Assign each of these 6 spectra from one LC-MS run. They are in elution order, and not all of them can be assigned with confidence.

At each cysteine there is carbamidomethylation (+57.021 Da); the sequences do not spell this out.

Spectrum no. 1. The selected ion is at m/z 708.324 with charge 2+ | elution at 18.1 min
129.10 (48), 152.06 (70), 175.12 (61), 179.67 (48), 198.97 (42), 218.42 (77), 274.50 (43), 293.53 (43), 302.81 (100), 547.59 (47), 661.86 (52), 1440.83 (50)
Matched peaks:
y1+: 175.12
Match: KGCYTGQEMVSR - possible

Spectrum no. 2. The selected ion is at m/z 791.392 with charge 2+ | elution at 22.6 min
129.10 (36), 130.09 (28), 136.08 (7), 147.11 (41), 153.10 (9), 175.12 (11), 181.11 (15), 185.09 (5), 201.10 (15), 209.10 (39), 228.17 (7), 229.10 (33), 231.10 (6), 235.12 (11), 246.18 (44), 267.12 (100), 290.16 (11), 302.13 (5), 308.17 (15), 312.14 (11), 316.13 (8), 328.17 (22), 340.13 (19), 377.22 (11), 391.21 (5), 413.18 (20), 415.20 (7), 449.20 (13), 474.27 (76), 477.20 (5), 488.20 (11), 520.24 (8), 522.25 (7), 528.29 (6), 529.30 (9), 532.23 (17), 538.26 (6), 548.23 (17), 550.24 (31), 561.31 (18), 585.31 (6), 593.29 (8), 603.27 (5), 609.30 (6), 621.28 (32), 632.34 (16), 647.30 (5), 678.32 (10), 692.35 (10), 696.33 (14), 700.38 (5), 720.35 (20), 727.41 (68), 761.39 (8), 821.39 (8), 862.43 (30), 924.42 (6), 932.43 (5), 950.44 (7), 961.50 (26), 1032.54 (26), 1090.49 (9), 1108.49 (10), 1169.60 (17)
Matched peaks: no assignments
Match: unknown

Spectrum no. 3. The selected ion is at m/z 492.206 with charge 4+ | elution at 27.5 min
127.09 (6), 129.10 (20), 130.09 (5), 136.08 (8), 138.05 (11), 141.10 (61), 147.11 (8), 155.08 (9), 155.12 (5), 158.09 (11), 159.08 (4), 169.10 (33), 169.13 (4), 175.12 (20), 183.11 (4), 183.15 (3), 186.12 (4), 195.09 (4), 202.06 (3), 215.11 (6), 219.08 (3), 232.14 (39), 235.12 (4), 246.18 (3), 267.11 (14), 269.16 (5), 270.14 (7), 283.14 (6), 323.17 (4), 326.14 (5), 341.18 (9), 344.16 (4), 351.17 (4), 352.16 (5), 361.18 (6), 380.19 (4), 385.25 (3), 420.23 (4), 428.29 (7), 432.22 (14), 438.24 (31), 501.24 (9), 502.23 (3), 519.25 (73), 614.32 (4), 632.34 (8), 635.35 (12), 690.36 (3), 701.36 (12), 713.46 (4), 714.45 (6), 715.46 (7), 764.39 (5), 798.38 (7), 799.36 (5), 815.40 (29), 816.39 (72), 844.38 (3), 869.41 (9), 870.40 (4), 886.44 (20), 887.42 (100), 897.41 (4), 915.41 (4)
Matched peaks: no assignments
Match: no peptide assigned

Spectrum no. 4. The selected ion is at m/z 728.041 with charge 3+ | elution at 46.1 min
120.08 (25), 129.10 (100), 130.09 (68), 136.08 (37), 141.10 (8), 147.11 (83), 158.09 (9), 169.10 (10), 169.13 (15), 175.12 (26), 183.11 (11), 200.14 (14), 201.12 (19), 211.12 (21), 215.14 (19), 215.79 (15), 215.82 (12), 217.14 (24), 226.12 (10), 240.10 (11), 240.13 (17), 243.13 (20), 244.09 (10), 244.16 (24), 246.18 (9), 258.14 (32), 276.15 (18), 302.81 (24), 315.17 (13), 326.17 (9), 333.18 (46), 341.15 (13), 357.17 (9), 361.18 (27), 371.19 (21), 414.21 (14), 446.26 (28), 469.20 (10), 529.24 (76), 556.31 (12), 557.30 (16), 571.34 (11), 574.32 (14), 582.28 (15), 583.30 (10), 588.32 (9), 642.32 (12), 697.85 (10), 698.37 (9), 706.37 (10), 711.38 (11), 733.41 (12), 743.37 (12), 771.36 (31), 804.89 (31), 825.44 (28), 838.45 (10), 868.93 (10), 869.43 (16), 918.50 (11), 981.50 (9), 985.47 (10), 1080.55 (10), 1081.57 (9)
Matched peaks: no assignments
Match: no peptide assigned

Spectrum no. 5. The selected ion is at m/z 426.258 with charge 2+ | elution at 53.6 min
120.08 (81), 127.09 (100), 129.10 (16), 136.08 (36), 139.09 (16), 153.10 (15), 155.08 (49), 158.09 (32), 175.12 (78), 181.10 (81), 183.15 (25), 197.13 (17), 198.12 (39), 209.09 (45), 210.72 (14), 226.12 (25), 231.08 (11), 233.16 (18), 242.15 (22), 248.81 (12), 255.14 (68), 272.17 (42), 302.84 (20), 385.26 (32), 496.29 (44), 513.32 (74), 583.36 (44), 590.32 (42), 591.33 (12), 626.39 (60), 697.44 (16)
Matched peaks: no assignments
Match: unassigned

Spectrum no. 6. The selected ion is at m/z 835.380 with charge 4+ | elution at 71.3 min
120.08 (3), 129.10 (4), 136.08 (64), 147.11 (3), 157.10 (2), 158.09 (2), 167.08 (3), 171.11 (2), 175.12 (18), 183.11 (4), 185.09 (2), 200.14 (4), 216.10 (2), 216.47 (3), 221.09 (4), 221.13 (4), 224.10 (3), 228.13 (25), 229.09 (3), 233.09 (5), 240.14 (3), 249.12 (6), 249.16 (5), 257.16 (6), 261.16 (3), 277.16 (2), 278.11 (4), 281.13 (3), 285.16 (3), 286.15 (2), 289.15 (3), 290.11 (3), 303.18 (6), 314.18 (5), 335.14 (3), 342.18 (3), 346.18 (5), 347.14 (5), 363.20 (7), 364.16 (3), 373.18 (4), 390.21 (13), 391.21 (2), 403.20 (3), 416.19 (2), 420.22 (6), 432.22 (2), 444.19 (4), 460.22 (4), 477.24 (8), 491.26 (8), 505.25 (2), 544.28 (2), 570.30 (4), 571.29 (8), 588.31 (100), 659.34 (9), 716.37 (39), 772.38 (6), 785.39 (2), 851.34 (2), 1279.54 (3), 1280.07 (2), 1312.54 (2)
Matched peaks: no assignments
Match: not identified

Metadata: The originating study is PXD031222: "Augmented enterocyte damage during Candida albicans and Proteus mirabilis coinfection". Species listed for the study: Candida albicans and Proteus mirabilis HI4320. Proteins were digested with trypsin. Tandem mass spectra were obtained on Q Exactive HF.